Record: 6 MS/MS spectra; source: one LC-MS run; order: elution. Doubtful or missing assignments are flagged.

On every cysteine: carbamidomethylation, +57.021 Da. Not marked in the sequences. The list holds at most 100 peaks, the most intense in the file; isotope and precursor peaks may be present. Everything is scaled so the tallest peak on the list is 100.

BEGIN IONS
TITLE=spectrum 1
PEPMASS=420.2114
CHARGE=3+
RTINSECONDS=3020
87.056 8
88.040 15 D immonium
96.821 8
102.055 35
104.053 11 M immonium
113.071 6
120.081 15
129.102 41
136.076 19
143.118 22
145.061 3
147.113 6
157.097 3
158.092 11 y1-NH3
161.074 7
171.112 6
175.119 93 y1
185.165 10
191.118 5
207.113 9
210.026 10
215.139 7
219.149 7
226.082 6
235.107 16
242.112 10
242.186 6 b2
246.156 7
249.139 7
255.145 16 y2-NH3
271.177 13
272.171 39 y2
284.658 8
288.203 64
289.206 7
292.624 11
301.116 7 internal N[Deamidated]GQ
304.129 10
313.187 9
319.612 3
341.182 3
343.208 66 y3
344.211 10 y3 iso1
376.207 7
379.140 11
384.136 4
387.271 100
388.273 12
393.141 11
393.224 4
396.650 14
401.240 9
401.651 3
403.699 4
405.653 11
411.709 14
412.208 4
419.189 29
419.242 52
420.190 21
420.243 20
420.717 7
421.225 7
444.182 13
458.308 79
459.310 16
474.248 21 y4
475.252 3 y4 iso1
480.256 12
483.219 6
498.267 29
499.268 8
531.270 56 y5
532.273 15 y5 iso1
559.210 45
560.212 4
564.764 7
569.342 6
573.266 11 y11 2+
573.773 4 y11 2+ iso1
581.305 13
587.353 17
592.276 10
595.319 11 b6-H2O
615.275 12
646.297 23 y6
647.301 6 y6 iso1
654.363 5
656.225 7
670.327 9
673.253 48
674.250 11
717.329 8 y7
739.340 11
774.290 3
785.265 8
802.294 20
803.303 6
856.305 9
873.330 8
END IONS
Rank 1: IKN[Deamidated]GQADGMAPR (fairly high, 85%); alternatively IKNGQ[Deamidated]ADGMAPR (very low, 10%)
Formula: C51H87N17O18S
Matched intensity: 27%

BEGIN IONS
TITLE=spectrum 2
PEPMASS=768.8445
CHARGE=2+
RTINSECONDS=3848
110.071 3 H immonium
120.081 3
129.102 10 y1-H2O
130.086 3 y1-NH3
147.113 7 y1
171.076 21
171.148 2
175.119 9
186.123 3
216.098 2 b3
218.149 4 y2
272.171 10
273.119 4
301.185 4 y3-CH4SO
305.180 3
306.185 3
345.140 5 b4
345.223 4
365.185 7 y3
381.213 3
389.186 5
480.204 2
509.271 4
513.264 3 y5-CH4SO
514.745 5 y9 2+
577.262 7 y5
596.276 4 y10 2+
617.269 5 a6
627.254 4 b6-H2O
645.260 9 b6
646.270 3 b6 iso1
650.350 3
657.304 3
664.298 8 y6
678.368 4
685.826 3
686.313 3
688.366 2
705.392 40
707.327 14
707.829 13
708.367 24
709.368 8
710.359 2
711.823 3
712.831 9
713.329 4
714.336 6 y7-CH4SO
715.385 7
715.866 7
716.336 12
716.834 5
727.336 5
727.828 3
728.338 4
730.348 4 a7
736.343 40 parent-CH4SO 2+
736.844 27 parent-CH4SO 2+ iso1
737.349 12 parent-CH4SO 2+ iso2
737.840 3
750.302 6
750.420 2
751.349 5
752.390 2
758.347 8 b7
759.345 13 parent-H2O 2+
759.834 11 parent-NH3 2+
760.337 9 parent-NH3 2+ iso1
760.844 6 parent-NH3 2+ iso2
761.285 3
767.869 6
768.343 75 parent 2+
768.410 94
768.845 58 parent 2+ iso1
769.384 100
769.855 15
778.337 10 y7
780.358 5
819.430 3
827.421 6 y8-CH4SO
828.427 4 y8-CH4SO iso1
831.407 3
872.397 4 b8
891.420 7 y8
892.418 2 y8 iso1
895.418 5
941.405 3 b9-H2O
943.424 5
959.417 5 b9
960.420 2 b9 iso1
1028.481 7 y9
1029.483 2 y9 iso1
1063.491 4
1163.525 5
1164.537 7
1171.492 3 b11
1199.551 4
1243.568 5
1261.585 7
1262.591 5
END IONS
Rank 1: TGGEYHLNSPDM[Oxidation]AK with an M+1 precursor (high, 99%)
Formula: C64H98N18O24S
Matched intensity: 43%

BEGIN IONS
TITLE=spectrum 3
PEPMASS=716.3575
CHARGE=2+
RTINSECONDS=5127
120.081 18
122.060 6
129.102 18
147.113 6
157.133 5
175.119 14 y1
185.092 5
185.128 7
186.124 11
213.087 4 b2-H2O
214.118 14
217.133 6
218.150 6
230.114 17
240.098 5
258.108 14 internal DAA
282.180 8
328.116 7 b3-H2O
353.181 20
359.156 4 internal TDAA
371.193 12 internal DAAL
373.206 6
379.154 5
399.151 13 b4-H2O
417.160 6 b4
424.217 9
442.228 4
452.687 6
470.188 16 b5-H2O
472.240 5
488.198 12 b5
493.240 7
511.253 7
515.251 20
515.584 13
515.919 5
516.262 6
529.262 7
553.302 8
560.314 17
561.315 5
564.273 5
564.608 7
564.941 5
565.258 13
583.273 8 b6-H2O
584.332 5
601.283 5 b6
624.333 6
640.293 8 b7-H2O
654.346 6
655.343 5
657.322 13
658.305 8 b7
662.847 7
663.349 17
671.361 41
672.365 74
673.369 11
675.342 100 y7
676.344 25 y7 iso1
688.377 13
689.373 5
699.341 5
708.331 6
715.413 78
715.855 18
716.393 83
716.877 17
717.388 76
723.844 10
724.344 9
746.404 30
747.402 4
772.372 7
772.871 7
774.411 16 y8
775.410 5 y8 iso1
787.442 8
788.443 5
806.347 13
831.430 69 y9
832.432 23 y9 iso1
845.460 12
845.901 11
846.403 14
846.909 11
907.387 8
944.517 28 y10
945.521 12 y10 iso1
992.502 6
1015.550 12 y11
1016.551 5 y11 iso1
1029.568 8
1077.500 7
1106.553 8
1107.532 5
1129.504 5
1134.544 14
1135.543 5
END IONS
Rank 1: ETDAALGVPTGSASR (medium, 75%)

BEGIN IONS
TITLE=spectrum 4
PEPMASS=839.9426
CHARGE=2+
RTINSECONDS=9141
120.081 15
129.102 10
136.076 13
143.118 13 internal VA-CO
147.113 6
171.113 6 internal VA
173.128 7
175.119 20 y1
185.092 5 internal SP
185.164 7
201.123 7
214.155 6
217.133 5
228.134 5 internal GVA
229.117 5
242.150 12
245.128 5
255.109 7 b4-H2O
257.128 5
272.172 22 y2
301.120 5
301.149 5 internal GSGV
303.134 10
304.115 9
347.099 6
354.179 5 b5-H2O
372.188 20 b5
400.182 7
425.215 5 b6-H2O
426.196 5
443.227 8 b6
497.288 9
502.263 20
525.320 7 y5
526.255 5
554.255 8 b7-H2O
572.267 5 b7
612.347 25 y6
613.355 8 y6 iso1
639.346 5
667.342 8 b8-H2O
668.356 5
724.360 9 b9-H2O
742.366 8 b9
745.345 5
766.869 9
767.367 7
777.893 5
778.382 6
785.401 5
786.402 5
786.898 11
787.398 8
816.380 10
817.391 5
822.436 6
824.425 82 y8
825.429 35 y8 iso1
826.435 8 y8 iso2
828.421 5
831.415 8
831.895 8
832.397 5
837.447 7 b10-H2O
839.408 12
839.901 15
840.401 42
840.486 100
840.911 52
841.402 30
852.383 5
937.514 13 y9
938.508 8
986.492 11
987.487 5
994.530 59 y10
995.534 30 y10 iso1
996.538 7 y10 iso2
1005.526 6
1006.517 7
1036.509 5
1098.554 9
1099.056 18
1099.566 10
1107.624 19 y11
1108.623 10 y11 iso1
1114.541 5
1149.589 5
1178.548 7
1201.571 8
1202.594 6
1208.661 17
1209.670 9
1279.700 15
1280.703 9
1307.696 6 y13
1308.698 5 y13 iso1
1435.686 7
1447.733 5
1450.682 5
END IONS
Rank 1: AGSGVAT[Formyl]LGLPDSPGVPR (fairly high, 85%)
Formula: C72H119N21O25
Matched intensity: 40%

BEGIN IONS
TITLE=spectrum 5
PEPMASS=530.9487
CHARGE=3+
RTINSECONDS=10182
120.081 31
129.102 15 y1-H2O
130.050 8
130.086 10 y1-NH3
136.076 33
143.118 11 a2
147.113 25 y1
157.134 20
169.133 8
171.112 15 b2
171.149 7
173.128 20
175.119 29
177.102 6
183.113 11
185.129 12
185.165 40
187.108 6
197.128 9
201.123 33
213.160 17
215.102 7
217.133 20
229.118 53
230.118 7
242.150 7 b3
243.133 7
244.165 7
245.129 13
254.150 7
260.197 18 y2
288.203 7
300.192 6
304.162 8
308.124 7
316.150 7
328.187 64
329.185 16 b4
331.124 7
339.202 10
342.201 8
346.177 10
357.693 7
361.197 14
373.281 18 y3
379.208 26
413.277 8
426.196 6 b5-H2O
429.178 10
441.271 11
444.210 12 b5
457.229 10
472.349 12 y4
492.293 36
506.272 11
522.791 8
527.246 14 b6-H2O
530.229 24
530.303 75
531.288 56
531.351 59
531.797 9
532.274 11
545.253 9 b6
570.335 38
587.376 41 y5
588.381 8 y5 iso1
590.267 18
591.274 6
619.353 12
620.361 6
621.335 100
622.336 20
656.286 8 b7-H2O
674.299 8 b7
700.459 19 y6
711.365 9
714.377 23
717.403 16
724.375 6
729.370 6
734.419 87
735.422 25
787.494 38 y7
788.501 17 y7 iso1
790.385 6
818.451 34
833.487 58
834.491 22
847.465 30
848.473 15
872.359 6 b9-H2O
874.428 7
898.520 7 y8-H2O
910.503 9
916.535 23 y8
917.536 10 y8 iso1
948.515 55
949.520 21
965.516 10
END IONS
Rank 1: LGASDTEESLDVLIK with an M+1 precursor (high, 99%)
Formula: C68H116N16O27
Matched intensity: 19%

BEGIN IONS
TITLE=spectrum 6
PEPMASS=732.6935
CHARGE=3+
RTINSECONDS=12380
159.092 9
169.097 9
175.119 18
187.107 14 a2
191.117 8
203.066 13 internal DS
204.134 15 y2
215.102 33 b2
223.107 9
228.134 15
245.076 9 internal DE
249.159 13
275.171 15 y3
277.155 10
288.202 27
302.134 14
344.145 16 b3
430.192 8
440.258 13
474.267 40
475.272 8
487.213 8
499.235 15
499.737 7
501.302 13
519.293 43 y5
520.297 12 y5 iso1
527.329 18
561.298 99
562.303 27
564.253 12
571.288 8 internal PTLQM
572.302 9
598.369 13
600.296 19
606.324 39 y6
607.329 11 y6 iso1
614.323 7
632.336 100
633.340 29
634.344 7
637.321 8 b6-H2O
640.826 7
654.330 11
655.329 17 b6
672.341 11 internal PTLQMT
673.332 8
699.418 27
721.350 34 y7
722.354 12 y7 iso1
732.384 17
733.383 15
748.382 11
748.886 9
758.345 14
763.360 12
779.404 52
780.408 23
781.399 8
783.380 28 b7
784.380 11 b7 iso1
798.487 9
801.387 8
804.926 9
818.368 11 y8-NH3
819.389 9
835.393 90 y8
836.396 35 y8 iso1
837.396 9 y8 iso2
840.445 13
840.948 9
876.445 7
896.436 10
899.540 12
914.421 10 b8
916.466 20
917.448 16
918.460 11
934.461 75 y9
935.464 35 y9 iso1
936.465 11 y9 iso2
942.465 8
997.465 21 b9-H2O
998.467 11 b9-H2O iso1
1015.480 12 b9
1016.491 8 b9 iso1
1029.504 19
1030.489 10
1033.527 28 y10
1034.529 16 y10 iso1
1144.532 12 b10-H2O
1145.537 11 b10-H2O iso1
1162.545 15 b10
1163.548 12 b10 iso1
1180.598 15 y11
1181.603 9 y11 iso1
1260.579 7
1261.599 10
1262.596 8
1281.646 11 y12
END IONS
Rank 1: VDEPTLQMTFVVNDSPFAGK with an M+1 precursor (high, 99%)
Formula: C98H151N23O32S
Matched intensity: 45%

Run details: Proteins extracted in 2% SDC with sonication, reduced, alkylated and digested twice with trypsin, desalted on C18 tips; label-free reverse-phase nanoLC (180 min gradient) on a Q Exactive Plus, positive mode, top-10 HCD. Experimental condition: organism: Synechococcus; treatment: uninfected. Protease: trypsin. Precursors were fragmented using HCD.